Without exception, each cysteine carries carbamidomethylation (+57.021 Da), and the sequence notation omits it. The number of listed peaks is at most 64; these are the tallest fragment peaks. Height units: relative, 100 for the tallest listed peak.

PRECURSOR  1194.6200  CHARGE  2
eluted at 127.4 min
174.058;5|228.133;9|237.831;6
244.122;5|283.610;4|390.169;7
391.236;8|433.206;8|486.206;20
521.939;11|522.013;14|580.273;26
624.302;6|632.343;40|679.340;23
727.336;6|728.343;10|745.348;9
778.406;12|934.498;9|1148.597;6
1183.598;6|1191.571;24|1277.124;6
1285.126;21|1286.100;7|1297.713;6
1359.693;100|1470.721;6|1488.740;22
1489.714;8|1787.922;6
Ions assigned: 433.206 is y4; 580.273 is y5; 679.340 is y6; 778.406 is y7; 934.498 is y9; 1359.693 is y13; 1488.740 is y14; 1470.721 is y14-18; 228.133 is LN internal
Best hit: [Carbamyl]-LKGMSLNLEPDNVGVVVFGNDK - probable, 90%
PTMs: carbamylation on the N-terminus
Calculated monoisotopic mass: 2387.2155 Da
Error: +4.2 ppm
Protein match: ATP synthase F(1) complex subunit alpha, mitochondrial (ATP5F1A, P25705)

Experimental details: Sample origin: Homo sapiens. Sample details: material: cord blood-derived erythroid cells; fraction: SCX fraction 2; method: Q Exactive, label-free. Tandem mass spectra were obtained by HCD.